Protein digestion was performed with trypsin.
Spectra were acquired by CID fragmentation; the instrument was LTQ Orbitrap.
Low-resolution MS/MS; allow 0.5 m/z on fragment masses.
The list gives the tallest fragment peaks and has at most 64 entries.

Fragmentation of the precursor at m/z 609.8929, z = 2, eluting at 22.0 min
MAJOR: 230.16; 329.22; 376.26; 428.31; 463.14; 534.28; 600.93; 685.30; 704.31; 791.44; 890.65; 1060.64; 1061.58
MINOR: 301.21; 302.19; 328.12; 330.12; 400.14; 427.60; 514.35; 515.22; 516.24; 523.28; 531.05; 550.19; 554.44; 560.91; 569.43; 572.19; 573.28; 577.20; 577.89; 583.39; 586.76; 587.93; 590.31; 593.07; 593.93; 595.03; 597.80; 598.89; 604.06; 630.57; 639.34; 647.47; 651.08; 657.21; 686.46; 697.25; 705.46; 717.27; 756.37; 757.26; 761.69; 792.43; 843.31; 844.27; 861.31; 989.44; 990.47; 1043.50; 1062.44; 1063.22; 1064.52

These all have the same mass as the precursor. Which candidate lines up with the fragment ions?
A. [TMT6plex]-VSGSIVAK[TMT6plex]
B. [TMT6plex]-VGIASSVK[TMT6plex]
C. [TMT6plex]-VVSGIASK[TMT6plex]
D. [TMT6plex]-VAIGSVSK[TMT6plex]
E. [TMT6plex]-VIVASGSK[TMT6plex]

C: [TMT6plex]-VVSGIASK[TMT6plex]. Looking at matched b and y ions, we get 5 for A, 5 for B, 14 for C, 8 for D and 6 for E.

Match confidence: near certain, 99%
Fragment ions:
* 376.26 = y1
* 463.14 = y2
* 534.28 = y3
* 647.47 = y4
* 704.31 = y5
* 791.44 = y6
* 890.65 = y7
* 329.22 = b1
* 428.31 = b2
* 515.22 = b3
* 572.19 = b4
* 685.30 = b5
* 756.37 = b6
* 843.31 = b7
* 301.21 = a1
* 400.14 = a2
* 600.93 = parent-H2O 2+
* 573.28 = b4 isotope
* 705.46 = y5 isotope
* 757.26 = b6 isotope
* 792.43 = y6 isotope